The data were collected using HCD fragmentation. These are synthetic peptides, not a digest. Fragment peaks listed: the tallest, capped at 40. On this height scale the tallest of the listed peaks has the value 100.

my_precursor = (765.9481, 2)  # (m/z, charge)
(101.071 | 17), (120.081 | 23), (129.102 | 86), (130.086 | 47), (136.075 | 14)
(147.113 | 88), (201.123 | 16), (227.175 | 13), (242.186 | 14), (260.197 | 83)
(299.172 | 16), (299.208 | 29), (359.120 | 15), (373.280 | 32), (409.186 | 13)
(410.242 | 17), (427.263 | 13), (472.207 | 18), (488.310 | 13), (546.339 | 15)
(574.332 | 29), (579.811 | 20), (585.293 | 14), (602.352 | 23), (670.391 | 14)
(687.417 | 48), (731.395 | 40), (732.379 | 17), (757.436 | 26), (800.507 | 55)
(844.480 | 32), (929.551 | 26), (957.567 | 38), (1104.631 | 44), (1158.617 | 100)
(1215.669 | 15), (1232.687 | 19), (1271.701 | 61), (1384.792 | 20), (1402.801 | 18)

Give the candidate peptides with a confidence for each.
KGIQFLIENDLLK
Chance of being right: 0.99

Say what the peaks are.
101.071 → Imm-Q
120.081 → Imm-F
129.102 → y1-H2O
130.086 → y1-NH3
147.113 → y1
227.175 → internal LI
242.186 → y2-H2O
260.197 → y2
299.172 → internal GIQ
299.208 → b3
359.120 → internal END
373.280 → y3
410.242 → b4-NH3
427.263 → b4
472.207 → internal IEND
488.310 → y4
546.339 → a5
574.332 → b5
579.811 → b10++
602.352 → y5
670.391 → b6-NH3
687.417 → b6
731.395 → y6
757.436 → precursor-NH3++
800.507 → b7
844.480 → y7
929.551 → b8
957.567 → y8
1104.631 → y9
1158.617 → b10
1215.669 → y10-NH3
1232.687 → y10
1271.701 → b11
1384.792 → b12
1402.801 → y12